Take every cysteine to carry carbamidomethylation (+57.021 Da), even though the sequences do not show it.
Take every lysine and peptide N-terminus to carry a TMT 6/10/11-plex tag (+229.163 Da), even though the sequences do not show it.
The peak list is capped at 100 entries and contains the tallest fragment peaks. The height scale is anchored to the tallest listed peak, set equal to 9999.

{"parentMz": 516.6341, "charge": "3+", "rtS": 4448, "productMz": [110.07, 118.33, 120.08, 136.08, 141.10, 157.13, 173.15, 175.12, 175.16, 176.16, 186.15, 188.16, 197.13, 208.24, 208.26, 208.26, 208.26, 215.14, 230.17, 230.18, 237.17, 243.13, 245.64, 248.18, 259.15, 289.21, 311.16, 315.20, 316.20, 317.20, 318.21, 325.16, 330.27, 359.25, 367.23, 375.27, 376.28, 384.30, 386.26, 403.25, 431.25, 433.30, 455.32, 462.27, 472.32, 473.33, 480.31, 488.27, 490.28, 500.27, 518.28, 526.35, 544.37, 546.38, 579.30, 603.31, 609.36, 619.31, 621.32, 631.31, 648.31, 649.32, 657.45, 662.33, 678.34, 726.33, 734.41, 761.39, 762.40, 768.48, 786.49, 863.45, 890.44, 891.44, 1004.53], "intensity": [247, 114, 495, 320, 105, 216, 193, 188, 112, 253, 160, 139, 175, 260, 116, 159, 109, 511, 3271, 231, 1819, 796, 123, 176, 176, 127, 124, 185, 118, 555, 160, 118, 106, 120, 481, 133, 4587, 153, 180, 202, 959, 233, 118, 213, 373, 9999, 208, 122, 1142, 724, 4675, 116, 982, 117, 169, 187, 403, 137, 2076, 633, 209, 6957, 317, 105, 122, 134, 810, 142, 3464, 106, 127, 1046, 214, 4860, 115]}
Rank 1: SNSMLELAPK, firm
Modifications: only the fixed ones | Theoretical neutral mass: 1546.8795 Da | Precursor error: +0.7 ppm | Matched intensity: 85% | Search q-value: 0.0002 | From protein: Cingulin (CGN, Q9P2M7) | Taxon: Homo sapiens | Precursor neutral mass: 1546.880 Da | Stretches of unproven order: none
Ion assignments: 215.14 (internal-LE-CO); 230.17 (whole tag); 237.17 (y2^2); 243.13 (internal-LE); 289.21 (a1); 317.20 (b1); 359.25 (y1-NH3); 376.28 (y1); 403.25 (a2); 431.25 (b2); 455.32 (y2-H2O); 473.33 (y2); 490.28 (a3); 500.27 (b3-H2O); 518.28 (b3); 526.35 (y3-H2O); 544.37 (y3); 621.32 (a4); 631.31 (b4-H2O); 649.32 (b4); 657.45 (y4); 734.41 (a5); 762.40 (b5); 768.48 (y5-H2O); 786.49 (y5); 863.45 (a6); 891.44 (b6); 1004.53 (b7)

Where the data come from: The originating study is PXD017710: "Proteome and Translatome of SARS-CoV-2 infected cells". Sample source (organism): Homo sapiens. Sample details: run type: fraction series; material: cells; fraction: 5. Proteolytic enzyme: trypsin. Mass spectrometer Q Exactive HF, fragmentation HCD.